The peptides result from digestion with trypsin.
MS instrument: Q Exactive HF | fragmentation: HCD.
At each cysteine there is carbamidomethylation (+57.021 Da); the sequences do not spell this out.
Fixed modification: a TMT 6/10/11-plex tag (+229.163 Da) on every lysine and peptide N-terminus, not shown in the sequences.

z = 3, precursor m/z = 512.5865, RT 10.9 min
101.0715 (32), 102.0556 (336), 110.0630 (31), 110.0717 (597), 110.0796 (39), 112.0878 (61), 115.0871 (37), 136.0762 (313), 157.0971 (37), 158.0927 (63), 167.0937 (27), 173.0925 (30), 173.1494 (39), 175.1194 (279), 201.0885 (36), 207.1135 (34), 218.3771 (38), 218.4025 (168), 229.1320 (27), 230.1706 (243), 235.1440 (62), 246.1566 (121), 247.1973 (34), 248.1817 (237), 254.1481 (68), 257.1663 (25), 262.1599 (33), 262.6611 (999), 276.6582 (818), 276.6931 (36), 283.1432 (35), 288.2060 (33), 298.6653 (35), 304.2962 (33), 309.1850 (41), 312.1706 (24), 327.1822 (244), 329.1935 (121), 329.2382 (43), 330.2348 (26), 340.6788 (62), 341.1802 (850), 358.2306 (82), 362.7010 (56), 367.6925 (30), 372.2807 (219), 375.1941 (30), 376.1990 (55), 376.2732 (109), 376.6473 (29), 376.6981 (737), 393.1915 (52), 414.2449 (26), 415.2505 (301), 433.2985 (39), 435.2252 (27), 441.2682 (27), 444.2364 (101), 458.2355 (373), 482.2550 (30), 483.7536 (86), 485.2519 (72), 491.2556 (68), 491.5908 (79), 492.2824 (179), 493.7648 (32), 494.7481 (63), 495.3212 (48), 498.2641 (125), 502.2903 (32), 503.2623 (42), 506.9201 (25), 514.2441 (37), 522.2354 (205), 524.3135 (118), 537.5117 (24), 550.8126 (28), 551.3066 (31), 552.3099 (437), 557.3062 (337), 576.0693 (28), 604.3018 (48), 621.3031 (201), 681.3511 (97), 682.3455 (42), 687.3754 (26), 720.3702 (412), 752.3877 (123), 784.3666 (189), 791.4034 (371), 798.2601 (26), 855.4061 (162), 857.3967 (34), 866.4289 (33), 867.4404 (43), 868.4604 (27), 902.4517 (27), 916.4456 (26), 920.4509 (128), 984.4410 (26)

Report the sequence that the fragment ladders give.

The neutral mass of the precursor (m/z 512.5865, 3+) is 1534.738 Da.

Reading from the C-terminal end, the y series starts at water plus a proton (19.018):
y1 175.1194: +156.1016 = R
y2 246.1566: +71.0372 = A
y3 393.1915: +147.0349 = M(+15.99)
y4 522.2354: +129.0439 = E
y5 621.3031: +99.0677 = V
y6 784.3666: +163.0635 = Y
y7 855.4061: +71.0395 = A
y8 984.4410: +129.0349 = E
Last y -> MH+ (whole peptide): 551.30 = a stretch that the mass alone does not identify

b series, reading in from the N-terminus, initial value a proton (1.007):
b1 358.2306: +357.2233 = Q with the terminal +229.16
b2 415.2505: +57.0199 = G
b3 552.3099: +137.0594 = H
b4 681.3511: +129.0412 = E
b5 752.3877: +71.0366 = A

QGHEAYVEM(ox)AR is the matched peptide, and its calculated mass is 1534.740 Da.

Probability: 99%
Peak labels: 101.07 (imm Q); 102.06 (imm E); 110.07 (imm H); 112.09 (imm R-NH3); 136.08 (imm Y); 158.09 (y(1)-NH3); 173.09 (int(EA-CO)); 175.12 (y(1)); 201.09 (int(EA)); 229.13 (y(2)-NH3); 230.17 (intact tag); 246.16 (y(2)); 276.66 (b(3)++); 329.19 (y(3)-CH4SO); 330.23 (a(1)); 341.18 (b(4)++); 358.23 (b(1)); 367.69 (b(5)-H2O++); 376.70 (b(5)++); 393.19 (y(3)); 415.25 (b(2)); 458.24 (y(4)-CH4SO); 491.26 (parent-CH4SO+++); 491.59 (parent-CH4SO+++ M+1); 522.24 (y(4)); 524.31 (a(3)); 552.31 (b(3)); 557.31 (y(5)-CH4SO); 621.30 (y(5)); 681.35 (b(4)); 720.37 (y(6)-CH4SO); 752.39 (b(5)); 784.37 (y(6)); 791.40 (y(7)-CH4SO); 855.41 (y(7)); 920.45 (y(8)-CH4SO); 984.44 (y(8))